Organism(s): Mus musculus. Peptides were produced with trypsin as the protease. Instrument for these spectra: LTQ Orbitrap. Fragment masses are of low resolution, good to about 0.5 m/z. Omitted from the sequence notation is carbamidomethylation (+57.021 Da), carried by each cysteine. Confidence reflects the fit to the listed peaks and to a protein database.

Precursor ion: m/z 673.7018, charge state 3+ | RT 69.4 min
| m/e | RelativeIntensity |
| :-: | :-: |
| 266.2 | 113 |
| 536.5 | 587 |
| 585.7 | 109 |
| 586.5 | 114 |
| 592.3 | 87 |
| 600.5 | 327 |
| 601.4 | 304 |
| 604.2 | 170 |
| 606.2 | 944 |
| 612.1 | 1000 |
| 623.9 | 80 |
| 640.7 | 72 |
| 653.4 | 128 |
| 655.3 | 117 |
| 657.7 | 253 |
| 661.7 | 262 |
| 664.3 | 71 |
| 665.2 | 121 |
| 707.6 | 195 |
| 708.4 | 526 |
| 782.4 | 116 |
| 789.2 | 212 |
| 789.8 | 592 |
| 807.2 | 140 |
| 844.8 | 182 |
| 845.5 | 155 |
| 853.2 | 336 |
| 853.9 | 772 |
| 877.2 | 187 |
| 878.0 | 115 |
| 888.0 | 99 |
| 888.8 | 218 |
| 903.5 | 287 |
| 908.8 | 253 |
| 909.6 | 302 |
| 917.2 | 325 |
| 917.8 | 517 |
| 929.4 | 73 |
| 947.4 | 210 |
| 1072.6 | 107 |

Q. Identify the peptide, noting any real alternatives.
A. ALQQYTLEPSEK(+6.02)PFDLK(+6.02)
Chance of being right: 99%

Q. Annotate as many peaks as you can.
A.
y2	266.2
y9	1072.6
y9++	536.5
y11++	657.7
y12++	708.4
y13++	789.8
y14++	853.9
y15++	917.8
b5	604.2
b8	947.4
b15++	877.2
y10-H2O++	592.3
b8-H2O	929.4

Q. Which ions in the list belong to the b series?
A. b5, b8 and b15.

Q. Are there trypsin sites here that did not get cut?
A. Zero missed sites.